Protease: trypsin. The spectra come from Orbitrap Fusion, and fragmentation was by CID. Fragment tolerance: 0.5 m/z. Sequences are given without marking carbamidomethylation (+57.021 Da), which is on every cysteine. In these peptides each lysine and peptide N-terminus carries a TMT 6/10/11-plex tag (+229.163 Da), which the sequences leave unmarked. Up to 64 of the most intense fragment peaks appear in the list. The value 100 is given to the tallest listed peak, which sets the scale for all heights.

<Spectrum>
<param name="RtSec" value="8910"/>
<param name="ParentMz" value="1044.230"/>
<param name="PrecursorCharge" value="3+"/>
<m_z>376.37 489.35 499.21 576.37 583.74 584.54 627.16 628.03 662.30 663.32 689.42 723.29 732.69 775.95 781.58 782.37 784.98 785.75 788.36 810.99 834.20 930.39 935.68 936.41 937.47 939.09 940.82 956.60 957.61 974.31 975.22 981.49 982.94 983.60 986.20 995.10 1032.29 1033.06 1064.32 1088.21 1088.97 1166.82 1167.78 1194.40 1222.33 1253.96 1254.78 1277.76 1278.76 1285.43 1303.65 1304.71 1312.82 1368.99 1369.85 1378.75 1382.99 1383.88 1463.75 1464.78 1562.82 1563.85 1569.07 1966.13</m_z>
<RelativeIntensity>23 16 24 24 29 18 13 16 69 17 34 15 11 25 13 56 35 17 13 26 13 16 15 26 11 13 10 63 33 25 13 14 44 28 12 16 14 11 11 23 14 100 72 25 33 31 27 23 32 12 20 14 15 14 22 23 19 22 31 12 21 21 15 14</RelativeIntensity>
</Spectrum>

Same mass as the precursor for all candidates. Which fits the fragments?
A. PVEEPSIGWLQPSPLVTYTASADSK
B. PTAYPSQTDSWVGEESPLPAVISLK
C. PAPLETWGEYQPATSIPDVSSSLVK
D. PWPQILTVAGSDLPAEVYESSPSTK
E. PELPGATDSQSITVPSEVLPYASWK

Selected: B, PTAYPSQTDSWVGEESPLPAVISLK.

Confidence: 0.99
Assignments: {"376.37": "y1+", "489.35": "y2+", "499.21": "b3+", "576.37": "y3+", "662.30": "b4+", "663.32": "b4+ iso1", "689.42": "y4+", "775.95": "y13-H2O++", "782.37": "b12++", "784.98": "y13++", "788.36": "y5+", "930.39": "b15-H2O++", "956.60": "y7+", "957.61": "y7+ iso1", "974.31": "b7+ or b16-H2O++", "982.94": "b16++", "1088.21": "b18++", "1166.82": "y9+", "1167.78": "y9+ iso1", "1253.96": "y10+", "1254.78": "y10+ iso1", "1277.76": "b10+", "1312.82": "b23-H2O++", "1382.99": "y11+", "1463.75": "b11+", "1464.78": "b11+ iso1", "1562.82": "b12+", "1563.85": "b12+ iso1", "1569.07": "y13+"}